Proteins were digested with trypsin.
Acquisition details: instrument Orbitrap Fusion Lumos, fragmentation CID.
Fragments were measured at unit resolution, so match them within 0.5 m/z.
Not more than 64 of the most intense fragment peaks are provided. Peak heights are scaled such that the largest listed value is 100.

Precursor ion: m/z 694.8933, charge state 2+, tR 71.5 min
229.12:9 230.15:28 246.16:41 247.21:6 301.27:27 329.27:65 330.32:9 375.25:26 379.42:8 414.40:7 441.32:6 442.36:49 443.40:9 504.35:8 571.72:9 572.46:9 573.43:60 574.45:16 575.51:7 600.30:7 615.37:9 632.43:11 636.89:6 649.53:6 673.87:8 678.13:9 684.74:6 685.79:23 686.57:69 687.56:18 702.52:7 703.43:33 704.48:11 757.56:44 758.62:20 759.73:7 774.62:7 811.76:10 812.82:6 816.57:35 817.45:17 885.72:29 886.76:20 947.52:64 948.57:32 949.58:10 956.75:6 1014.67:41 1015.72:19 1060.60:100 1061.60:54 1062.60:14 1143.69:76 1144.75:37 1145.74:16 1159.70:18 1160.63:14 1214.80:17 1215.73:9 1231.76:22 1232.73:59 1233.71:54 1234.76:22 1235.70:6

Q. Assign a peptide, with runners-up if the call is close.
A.
1. [+229.1629]-VIMLAQEEAR (prob. 0.99)

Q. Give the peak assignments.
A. 246.16 = y2, 375.25 = y3, 504.35 = y4, 632.43 = y5, 703.43 = y6, 816.57 = y7, 947.52 = y8, 1060.60 = y9, 329.27 = b1, 442.36 = b2, 573.43 = b3, 757.56 = b5, 885.72 = b6, 1014.67 = b7, 1143.69 = b8, 1214.80 = b9, 229.12 = y2-NH3, 615.37 = y5-NH3, 301.27 = a1, 414.40 = a2, 685.79 = parent-H2O^2+, 443.40 = b2 M+1, 574.45 = b3 M+1, 704.48 = y6 M+1, 758.62 = b5 M+1, 817.45 = y7 M+1, 886.76 = b6 M+1, 948.57 = y8 M+1, 1015.72 = b7 M+1, 1061.60 = y9 M+1, 1144.75 = b8 M+1, 1215.73 = b9 M+1

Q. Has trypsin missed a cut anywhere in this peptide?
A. The peptide contains none.

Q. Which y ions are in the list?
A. y2, y3, y4, y5, y6, y7, y8 and y9.

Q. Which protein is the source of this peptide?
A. ATPase (Synpcc7942_0260, Q31RM7), residues 12 to 21 (not unique: other genes encoding it, 1).